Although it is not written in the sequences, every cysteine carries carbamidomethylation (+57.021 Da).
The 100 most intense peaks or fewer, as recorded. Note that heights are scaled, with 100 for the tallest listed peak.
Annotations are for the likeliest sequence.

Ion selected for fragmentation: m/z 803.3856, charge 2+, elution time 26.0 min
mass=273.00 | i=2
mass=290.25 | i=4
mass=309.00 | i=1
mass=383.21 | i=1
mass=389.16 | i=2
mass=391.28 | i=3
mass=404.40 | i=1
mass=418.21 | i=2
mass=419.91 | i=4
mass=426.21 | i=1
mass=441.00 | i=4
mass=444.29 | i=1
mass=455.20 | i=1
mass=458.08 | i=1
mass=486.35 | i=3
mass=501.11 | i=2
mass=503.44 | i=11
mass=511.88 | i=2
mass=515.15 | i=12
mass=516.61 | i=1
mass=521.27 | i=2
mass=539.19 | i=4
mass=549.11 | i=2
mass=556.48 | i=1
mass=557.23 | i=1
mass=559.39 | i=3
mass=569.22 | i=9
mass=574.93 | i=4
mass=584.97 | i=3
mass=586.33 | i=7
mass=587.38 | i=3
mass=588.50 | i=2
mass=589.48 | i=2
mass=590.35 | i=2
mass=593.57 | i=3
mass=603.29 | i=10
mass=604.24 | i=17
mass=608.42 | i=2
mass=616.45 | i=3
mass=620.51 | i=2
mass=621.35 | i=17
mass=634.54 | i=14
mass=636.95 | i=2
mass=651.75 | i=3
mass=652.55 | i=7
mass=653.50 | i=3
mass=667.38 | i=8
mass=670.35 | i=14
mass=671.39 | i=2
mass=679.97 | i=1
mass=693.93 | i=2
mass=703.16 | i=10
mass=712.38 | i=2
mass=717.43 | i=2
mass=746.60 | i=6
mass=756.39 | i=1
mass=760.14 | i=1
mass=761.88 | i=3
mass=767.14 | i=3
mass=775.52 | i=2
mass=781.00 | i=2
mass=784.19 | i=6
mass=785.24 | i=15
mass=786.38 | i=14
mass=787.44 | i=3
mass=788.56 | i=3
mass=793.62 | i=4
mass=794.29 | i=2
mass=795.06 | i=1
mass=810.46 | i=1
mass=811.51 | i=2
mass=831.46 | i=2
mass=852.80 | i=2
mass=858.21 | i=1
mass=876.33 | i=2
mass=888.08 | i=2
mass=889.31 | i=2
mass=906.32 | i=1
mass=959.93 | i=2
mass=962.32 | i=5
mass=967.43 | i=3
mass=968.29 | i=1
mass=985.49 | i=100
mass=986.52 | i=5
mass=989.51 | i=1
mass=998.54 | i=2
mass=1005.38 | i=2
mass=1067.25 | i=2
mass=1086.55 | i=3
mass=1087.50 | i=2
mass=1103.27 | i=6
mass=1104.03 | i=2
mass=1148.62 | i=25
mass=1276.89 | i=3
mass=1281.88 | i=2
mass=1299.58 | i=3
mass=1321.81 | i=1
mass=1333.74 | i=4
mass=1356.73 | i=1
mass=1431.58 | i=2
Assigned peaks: y9 at 985.49, y10 at 1148.62, b6 at 621.35, b6-17 at 604.24, y4 at 503.44, b6-18 at 603.29, y13^2 at 703.16, y12^2 at 667.38, y14^2 at 746.60, y9 13C at 986.52, y12 at 1333.74, y10^2 at 574.93, y2 at 290.25, y4-17 at 486.35, b11-17 at 1086.55, b13-17 at 1299.58, y5 at 616.45, b14 at 1431.58, b11-17 13C at 1087.50
Peptide: NSAGQYPTGNINVDR [very high]
Modifications: none; Calculated monoisotopic mass: 1604.7543 Da; Matched intensity: 48%; Bonds covered: 9 of 14; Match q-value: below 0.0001; Source protein: Right handed beta helix domain-containing protein (HYQ45_001855, A0A8I3A164); Residues: 209-223; Observed mass: 1604.757 Da

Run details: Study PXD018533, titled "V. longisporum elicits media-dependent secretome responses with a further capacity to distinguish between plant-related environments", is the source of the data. organism=Verticillium longisporum. The sample: strain: Vl43; material: culture supernatant (exoproteome); medium: simulated xylem medium; time: 4 days in test medium after 4 days pre-culture. The digestion used trypsin. Spectra from LTQ Orbitrap Velos, fragmentation method CID. MS2 resolution: low (0.5 m/z tolerance).